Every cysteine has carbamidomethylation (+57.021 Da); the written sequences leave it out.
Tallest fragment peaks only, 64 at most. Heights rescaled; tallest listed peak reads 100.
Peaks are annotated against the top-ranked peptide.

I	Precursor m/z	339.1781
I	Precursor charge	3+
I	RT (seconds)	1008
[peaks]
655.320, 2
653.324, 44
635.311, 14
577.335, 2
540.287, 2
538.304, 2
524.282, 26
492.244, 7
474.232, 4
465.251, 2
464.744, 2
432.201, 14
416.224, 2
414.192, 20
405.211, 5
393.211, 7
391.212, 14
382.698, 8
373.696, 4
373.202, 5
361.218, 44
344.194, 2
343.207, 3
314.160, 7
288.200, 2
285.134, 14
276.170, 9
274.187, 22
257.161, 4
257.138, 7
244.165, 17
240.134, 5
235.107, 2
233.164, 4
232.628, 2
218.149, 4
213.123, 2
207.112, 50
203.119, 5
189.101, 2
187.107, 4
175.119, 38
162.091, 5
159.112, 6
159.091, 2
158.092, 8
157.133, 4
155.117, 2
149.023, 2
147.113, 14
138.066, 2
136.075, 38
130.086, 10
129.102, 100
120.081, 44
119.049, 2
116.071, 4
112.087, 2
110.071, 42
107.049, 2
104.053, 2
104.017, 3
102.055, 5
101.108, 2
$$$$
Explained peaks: 101.108 Imm-K; 102.055 Imm-E; 112.087 Imm-R-NH3; 120.081 Imm-F; 136.075 Imm-Y; 158.092 y1-NH3; 159.112 internal SV-CO; 175.119 y1; 187.107 internal SV; 207.112 a2; 235.107 b2; 257.161 y2-NH3; 274.187 y2; 276.170 internal FK; 343.207 y3-H2O; 344.194 y3-NH3; 361.218 y3; 382.698 y6-NH3(2+); 391.212 y6(2+); 405.211 internal FKE; 464.744 y7(2+); 465.251 y7(2+)+i; 474.232 b4-H2O; 492.244 b4; 524.282 y4; 635.311 y5-H2O; 653.324 y5
Suggested sequence: SFKEYSVR
Confidence in the match: 0.99
Close rivals: none close
PTMs: none
Theoretical neutral mass: 1014.5134 Da
Cleavages seen: 7 of 7
Stretches of unproven order: none

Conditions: The sample derives from Homo sapiens. Sample details: material: ejaculated spermatozoa. Cleaved with trypsin. Spectra were acquired by HCD fragmentation.